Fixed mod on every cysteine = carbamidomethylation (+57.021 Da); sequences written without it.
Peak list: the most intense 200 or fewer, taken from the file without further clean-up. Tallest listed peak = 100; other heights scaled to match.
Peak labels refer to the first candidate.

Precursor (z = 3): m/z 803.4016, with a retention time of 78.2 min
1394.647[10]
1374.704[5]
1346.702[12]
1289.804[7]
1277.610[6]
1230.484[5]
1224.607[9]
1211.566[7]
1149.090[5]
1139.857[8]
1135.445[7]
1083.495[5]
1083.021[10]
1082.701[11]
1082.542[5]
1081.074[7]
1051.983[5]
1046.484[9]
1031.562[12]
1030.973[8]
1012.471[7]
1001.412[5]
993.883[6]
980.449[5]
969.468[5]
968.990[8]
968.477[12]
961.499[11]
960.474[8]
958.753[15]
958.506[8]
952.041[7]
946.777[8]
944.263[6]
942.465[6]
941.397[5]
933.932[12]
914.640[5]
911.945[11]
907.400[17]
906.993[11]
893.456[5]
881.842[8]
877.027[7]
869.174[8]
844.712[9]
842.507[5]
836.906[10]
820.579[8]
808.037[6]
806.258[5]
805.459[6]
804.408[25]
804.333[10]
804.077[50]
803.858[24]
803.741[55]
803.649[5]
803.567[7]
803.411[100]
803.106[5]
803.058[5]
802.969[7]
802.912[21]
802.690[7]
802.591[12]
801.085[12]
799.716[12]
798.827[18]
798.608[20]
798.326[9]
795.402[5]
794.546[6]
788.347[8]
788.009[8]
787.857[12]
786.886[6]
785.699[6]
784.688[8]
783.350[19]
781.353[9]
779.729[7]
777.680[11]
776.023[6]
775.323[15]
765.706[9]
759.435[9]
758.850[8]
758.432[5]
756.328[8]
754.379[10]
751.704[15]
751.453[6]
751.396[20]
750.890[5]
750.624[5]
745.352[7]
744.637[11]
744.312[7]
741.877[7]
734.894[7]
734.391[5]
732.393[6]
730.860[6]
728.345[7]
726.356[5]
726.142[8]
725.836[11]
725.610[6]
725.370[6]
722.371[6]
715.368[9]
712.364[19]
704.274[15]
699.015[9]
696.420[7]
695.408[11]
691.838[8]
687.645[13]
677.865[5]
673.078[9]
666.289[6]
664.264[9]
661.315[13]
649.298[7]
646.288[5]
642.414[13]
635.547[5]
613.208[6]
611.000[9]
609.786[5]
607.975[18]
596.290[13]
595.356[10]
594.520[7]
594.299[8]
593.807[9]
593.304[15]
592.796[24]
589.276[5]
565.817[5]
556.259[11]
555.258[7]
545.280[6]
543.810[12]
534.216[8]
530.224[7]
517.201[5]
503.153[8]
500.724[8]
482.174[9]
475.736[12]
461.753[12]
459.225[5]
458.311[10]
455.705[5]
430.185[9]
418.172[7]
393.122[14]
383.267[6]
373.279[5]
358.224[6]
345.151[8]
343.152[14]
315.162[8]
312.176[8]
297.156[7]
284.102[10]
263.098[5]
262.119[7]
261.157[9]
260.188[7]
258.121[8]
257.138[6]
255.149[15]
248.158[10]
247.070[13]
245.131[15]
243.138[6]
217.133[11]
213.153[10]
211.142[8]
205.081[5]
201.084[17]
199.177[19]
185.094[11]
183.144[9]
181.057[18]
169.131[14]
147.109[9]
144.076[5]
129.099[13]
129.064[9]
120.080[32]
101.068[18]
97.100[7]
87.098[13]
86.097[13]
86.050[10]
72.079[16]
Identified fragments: 458.31 is y4 | 595.36 is y5 +H | 758.43 is y6 +Y | 958.51 is y8 +AE | 592.80 is y10(2+) +PE | 677.87 is y12(2+) +GI | 734.39 is y13(2+) +L | 968.48 is y17(2+) | 1082.54 is y19(2+) +DI | 765.71 is y20(3+) +M | 245.13 is b2 +LM | 941.40 is b8 | 556.26 is b10(2+) +LG | 1224.61 is b11 +I | 661.32 is b12(2+) +P | 725.84 is b13(2+) +E | 907.40 is b16(2+) +AEY | 217.13 is a2 | 72.08 is immonium V | 86.10 is immonium L/I | 734.89 is y13(2+) M+1
Leading candidate: LMDIDSEHLGIPEAEYHAIVR
Conf.: high
Close rivals: none in contention
Theoretical neutral mass: 2407.1842 Da; Precursor mass error: -0.5 ppm; Bond coverage: 12 of 20; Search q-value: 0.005; From protein: DNA sliding clamp PCNA (L484_022083, W9RPL7); Observed mass: 2407.183 Da; Stretches of unproven order: D3-I4, D5-H8, A14-E15, A18-R21

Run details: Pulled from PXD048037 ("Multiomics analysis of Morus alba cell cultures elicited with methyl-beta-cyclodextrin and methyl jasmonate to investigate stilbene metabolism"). Sample origin: Morus alba. Experimental condition: material: suspension culture cells; extract: total protein, phenol extraction, tryptic digest. The peptides come from proteins digested with trypsin. Spectra were recorded on 6550 iFunnel Q-TOF LC/MS using CID fragmentation.